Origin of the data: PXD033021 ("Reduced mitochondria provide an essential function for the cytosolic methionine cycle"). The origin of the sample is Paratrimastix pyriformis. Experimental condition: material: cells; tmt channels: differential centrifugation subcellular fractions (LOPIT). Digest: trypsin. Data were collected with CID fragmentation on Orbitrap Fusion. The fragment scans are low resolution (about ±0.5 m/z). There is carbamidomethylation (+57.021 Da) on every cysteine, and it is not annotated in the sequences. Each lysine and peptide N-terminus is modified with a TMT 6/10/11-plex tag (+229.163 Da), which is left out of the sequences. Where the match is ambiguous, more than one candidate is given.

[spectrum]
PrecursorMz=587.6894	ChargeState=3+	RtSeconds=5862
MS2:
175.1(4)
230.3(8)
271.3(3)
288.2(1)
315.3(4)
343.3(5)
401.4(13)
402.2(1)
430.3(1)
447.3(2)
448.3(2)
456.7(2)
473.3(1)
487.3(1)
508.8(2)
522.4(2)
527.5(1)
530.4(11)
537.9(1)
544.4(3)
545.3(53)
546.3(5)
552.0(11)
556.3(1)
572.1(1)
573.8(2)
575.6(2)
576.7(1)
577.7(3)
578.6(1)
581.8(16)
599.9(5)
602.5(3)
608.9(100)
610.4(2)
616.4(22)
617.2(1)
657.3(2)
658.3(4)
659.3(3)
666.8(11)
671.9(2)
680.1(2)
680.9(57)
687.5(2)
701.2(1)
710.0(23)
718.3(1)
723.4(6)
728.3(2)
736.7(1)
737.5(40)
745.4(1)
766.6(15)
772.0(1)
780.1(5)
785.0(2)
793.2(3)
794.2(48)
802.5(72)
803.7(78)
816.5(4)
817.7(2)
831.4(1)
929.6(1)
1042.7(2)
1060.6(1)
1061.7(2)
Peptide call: ISDLSKEEILR
ID confidence: 0.99
Mods: only the fixed ones; Elemental formula: C72[13C]8H139N17[15N]2O24; Calculated monoisotopic mass: 1760.0449 Da; Error: +0.8 ppm; Explained intensity: 63%; Taxon: Paratrimastix pyriformis; Measured neutral mass: 1760.046 Da; Residues whose order the peaks leave open: L4-S5
Peak assignments: y1 at 175.1, y3 at 401.4, y4 at 530.4, y6(2+) at 508.8, y8(2+) at 608.9, y9(2+) at 666.8, y10(2+) at 710.0, b1 at 343.3, b3 at 545.3, b6(2+) at 552.0, b7(2+) at 616.4, b8(2+) at 680.9, b9(2+) at 737.5, b10(2+) at 794.2, y2-NH3 at 271.3, y8-H2O(2+) at 599.9, a1 at 315.3, parent-H2O(3+) at 581.8, y3 M+1 at 402.2, b3 M+1 at 546.3